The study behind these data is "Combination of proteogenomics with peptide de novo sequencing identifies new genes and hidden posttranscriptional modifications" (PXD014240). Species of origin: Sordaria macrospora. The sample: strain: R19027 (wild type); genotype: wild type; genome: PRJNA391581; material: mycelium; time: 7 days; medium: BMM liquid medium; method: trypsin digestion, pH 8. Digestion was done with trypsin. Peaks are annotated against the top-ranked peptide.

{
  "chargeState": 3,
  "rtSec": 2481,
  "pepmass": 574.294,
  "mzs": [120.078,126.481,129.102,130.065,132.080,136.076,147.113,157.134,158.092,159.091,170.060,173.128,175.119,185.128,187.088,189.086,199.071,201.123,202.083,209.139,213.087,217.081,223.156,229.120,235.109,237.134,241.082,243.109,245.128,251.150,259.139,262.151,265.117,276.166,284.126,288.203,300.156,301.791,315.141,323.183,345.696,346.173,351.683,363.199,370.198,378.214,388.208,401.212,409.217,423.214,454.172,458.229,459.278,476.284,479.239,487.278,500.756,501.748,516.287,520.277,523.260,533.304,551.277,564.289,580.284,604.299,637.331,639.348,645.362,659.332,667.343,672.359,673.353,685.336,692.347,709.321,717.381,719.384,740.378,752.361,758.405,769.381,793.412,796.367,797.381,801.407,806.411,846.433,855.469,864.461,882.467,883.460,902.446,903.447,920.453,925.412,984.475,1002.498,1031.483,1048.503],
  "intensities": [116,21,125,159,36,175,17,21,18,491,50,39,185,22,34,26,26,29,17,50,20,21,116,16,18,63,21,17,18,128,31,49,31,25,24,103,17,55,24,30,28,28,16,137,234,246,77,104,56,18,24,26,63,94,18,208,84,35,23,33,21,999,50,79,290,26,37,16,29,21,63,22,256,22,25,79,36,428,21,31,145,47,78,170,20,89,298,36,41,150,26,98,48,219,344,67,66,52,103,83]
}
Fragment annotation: {"y_1": 175.119, "y_2": 276.166, "y_3": 363.199, "y_4": 476.284, "y_5": 533.304, "y_6": 719.384, "y_7": 806.411, "y_8": 920.453, "y_9": 1048.503, "y_11²⁺": 667.343, "b_2": 251.150, "b_3": 388.208, "b_4": 487.278, "b_5": 673.353, "b_6": 801.407, "b_6²⁺": 401.212, "b_7²⁺": 458.229, "b_8": 1002.498, "b_8²⁺": 501.748, "y_1-NH3": 158.092, "y_2-NH3": 259.139, "y_3-NH3": 346.173, "y_5-NH3": 516.287, "y_6-NH3²⁺": 351.683, "y_8-H2O": 902.446, "y_8-NH3": 903.447, "y_9-NH3": 1031.483, "b_3-H2O": 370.198, "b_8-H2O": 984.475, "a_2": 223.156, "a_5": 645.362, "internal LS-CO": 173.128, "internal ST": 189.086, "internal LS": 201.123, "internal NS": 202.083, "internal HV-CO": 209.139, "internal HV": 237.134, "internal QN": 243.109, "internal HVW": 423.214, "imm. W": 159.091}
ID: HIHVWQNSWGLSTR
Match confidence: 99%
Molecular formula: C78H113N25O20
Explained intensity: 61%
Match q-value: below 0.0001
Source protein: Proline--tRNA ligase (SMACR_01158, A0A8S8ZFQ8)
Protein's organism: Sordaria macrospora
Order not shown by the fragments: H1-I2
Probably mixed in: KYLDFEESEGNFSR, charge 3, m/z 574.27; its peaks: y_2 262.151, y_3 409.217, b_4 520.277, y_4 523.260, y_5 580.284, y_6 709.321